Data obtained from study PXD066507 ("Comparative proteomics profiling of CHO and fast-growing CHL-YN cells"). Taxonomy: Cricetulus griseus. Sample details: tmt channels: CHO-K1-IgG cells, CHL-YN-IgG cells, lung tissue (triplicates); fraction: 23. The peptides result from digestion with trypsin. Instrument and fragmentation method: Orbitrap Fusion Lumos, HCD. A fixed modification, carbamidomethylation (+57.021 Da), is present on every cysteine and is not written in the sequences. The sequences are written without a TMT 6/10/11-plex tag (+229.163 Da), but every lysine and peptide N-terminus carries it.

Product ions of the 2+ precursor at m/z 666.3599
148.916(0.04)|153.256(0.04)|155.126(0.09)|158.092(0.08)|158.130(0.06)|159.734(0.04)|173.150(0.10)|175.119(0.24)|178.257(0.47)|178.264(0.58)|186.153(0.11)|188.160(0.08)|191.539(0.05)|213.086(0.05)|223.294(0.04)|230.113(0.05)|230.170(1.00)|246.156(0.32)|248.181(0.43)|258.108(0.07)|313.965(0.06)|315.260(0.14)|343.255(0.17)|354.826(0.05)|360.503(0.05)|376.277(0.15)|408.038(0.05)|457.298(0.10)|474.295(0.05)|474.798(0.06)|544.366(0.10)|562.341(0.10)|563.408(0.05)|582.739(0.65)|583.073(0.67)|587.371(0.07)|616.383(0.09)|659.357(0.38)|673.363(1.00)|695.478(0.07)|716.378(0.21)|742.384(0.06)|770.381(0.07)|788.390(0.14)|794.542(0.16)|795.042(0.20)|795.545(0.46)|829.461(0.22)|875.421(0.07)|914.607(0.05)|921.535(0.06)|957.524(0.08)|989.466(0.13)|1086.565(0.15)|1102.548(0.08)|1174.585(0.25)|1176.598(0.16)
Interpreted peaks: 158.092 [y1-NH3], 175.119 [y1], 230.170 [intact tag], 246.156 [y2], 315.260 [a1], 343.255 [b1], 457.298 [b2], 659.357 [b4], 673.363 [y6], 716.378 [b5], 770.381 [y7-H2O], 788.390 [y7], 829.461 [b6], 875.421 [y8], 957.524 [b7], 989.466 [y9], 1086.565 [b8]
Assignment: LNSDGLQEAR (confidence 99%)
Theoretical neutral mass: 1330.7044 Da | Precursor error: +0.6 ppm | Backbone bonds with an ion: 9 of 9 | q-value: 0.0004 | From protein: Phosphoglycerate mutase (Bpgm, G3IE24) | Precursor neutral mass: 1330.705 Da